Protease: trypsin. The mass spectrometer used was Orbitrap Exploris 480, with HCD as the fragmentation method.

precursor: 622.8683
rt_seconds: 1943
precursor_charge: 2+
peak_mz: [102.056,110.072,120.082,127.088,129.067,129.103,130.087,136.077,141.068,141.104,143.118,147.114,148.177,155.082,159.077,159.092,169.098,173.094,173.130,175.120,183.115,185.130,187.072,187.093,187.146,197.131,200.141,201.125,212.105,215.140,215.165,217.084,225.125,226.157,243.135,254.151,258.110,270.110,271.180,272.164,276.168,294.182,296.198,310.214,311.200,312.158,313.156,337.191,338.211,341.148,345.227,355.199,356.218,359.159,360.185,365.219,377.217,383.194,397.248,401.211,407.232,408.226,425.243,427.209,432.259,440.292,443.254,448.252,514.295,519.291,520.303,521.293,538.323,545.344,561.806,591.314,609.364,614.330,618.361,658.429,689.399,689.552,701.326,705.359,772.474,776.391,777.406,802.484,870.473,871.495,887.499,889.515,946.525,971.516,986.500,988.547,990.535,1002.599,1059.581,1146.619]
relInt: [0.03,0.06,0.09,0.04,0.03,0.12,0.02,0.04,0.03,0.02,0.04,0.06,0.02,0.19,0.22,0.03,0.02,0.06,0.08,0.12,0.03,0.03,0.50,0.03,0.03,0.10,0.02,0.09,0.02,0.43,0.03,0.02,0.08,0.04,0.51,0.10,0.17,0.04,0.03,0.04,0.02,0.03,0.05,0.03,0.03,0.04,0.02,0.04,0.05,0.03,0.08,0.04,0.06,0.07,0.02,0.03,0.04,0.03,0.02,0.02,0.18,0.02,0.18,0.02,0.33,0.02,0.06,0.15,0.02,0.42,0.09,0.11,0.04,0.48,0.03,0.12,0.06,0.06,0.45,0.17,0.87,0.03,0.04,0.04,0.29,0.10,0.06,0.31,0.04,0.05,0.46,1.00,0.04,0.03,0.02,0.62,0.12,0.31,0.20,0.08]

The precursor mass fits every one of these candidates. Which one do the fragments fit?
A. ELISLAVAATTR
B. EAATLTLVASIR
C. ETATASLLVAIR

A = ELISLAVAATTR. b and y ion matches: 13 for A, 3 for B and 1 for C.

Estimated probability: 0.99
Annotation: 889.515 y9; 689.399 y7; 243.135 b2; 618.361 y6; 215.140 a2; 519.291 y5; 802.484 y8; 1002.599 y10; 155.082 int. AT-H2O; 425.243 b4-H2O; 448.252 y4; 175.120 y1; 254.151 int. SLA-H2O; 201.125 int. IS; 225.125 b2-H2O; 173.130 int. IS-CO; 609.364 b6-H2O; 443.254 b4; 356.218 b3; 173.094 int. AT; 338.211 b3-H2O; 272.164 int. SLA; 377.217 y3; 538.323 b5-H2O; 183.115 int. IS-H2O; 185.130 int. LA; 102.056 a1; 276.168 y2
Likely co-fragmented peptide: DAATDNLLSGLR/2 at m/z 623.33, with 187.072 b2; 258.110 b3; 345.227 y3; 359.159 b4; 432.259 y4; 545.344 y5; 658.429 y6; 772.474 y7; 887.499 y8; 988.547 y9; 1059.581 y10